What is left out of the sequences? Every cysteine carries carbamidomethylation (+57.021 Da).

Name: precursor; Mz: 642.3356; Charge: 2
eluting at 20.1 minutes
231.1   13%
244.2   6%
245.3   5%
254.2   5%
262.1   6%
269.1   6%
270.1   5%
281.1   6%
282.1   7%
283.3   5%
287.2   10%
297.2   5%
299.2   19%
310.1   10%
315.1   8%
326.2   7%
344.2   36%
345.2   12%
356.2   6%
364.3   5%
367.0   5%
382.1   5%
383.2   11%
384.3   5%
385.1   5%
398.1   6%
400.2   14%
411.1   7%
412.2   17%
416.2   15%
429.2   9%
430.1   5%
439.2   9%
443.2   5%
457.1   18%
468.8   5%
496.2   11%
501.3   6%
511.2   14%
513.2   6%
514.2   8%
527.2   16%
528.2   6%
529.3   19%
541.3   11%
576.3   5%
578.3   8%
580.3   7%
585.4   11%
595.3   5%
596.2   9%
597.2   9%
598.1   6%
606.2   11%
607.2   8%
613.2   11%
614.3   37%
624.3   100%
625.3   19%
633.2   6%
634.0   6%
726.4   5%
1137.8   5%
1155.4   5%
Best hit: KGEDKPFATYK 90%
PTMs: none; Intensity explained: 12%; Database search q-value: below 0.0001; Measured neutral mass: 1282.657 Da; Order taken from the database: G2-E3, D4-K5, P6-A8, Y10-K11
Annotation: 310.1 [y(2)] | 411.1 [y(3)] | 726.4 [y(6)] | 578.3 [y(10)^2] | 315.1 [b(3)] | 297.2 [b(3)-18] | 412.2 [b(4)-18] | 541.3 [b(5)-17] | 287.2 [a(3)]

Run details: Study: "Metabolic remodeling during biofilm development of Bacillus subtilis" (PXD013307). In terms of species, the sample is from Bacillus subtilis subsp. subtilis NCIB 3610 = ATCC 6051 = DSM 10. Experimental condition: strain: NCIB 3610; material: pellicle biofilm cells; time: 28 h. The protease here was trypsin. Fragmentation method: HCD. Fragment m/z values are accurate only to about 0.5.